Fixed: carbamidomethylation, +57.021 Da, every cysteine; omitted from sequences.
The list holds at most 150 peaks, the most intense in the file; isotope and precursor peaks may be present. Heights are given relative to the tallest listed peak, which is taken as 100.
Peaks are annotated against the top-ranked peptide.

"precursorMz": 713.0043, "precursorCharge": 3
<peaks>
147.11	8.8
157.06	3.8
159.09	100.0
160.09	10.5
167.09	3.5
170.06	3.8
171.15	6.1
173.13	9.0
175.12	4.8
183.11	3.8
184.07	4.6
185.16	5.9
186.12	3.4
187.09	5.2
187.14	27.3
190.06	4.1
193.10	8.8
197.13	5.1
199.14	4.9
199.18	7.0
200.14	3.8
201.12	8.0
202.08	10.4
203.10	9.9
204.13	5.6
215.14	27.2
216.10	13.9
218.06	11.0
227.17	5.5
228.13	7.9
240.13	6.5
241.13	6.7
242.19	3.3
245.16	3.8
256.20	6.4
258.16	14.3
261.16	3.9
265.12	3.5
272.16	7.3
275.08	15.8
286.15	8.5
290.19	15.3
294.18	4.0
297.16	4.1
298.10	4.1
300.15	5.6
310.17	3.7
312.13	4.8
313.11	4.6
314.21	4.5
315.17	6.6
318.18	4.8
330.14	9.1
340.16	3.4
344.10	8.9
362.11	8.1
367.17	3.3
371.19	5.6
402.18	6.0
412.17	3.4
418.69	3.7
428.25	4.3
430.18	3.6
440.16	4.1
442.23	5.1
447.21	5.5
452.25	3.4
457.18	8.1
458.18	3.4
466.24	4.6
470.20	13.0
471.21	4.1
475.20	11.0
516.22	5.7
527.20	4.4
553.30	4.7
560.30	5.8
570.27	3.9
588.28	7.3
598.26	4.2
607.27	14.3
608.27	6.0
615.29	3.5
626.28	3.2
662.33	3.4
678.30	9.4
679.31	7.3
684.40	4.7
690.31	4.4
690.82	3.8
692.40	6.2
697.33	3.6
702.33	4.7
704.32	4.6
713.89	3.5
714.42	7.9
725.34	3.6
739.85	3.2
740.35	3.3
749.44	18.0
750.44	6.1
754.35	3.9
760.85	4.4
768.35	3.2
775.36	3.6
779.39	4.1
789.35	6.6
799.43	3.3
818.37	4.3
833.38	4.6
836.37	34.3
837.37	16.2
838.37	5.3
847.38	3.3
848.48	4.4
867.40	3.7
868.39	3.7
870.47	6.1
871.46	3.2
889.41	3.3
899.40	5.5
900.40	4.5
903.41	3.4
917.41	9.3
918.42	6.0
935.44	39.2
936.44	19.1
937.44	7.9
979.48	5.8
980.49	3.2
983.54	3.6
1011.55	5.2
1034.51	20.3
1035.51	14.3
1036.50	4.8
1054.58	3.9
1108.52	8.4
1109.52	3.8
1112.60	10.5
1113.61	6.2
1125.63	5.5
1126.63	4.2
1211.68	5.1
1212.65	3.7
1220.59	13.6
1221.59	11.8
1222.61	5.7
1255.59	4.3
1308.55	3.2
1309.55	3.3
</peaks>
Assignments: 159.09 = W immonium, 935.44 = y8, 836.37 = y7, 1034.51 = y9, 936.44 = y8+i, 837.37 = y7+i, 275.08 = b3, 607.27 = y4, 1035.51 = y9+i, 216.10 = int SQ, 1220.59 = y10, 470.20 = y3, 1221.59 = y10+i, 218.06 = b2, 475.20 = b5, 160.09 = W immonium+i, 202.08 = int NS, 678.30 = y5, 917.41 = b9, 330.14 = int NSQ, 173.13 = int SL-CO, 344.10 = b4-H2O, 147.11 = y1, 286.15 = int WV, 457.18 = b5-H2O, 362.11 = b4, 201.12 = int SL, 228.13 = int IN, 937.44 = y8+2i, 679.31 = y5+i, 588.28 = b6, 199.18 = int LI-CO, 789.35 = b8, 171.15 = int VV-CO, 608.27 = y4+i, 918.42 = b9+i, 402.18 = int SQW, 516.22 = int NSQW, 227.17 = int LI, 899.40 = b9-H2O, 838.37 = y7+2i, 199.14 = int VV, 312.13 = int NSQ-H2O, 184.07 = int NS-H2O, 314.21 = int SLI, 900.40 = b9-H2O+i, 428.25 = int SLIN, 190.06 = a2, 298.10 = int HC, 471.21 = y3+i, 570.27 = b6-H2O, 200.14 = int IN-CO, 183.11 = int SL-H2O, 418.69 = y7^2, 310.17 = y2, 775.36 = y13^2, 367.17 = int SAAH, 889.41 = a9
Best match: CGGSLINSQWVVSAAHCYK
Assignment confidence: 0.99
Not ruled out: none
Modifications: only the fixed ones; Elemental formula: C92H141N27O28S2; Error: +1.4 ppm; Matched intensity: 55%; Bonds covered: 15 of 18; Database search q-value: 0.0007; Observed mass: 2135.991 Da

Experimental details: The peptides result from digestion with trypsin. Acquired with HCD fragmentation.